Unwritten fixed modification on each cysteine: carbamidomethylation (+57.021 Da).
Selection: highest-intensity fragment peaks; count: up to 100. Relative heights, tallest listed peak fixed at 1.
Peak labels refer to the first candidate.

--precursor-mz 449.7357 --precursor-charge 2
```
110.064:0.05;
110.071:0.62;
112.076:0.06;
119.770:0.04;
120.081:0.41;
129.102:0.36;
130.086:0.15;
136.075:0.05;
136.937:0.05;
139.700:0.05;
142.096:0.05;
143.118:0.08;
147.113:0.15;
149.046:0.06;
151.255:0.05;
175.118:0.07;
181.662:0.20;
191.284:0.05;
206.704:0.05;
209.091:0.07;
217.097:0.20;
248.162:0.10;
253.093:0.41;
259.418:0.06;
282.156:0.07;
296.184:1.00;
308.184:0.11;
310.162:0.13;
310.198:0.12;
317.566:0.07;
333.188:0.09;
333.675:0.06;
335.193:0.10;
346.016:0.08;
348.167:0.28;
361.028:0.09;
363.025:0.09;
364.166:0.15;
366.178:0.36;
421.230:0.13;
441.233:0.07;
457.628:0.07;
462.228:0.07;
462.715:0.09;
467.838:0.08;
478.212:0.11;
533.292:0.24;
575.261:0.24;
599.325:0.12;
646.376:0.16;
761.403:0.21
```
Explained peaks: y1+ = 147.113, y2+ = 248.162, y3+ = 335.193, y5+ = 533.292, y6+ = 646.376, y7+ = 761.403, b2+ = 253.093, b3+ = 366.178, y1-H2O+ = 129.102, y1-NH3+ = 130.086, b3-H2O+ = 348.167, H immonium = 110.071
Top hit: HDLPTSTK [secure]
Precursor mass error: +1.4 ppm | Matched intensity: 40% | Cleavages seen: 6 of 7 | Species: Mycobacterium tuberculosis | Order not shown by the fragments: P4-T5

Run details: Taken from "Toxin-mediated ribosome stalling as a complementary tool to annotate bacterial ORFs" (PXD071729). The sample under study is from Mycobacterium tuberculosis H37Rv. Digestion was done with trypsin. For these measurements the instrument was Orbitrap Eclipse.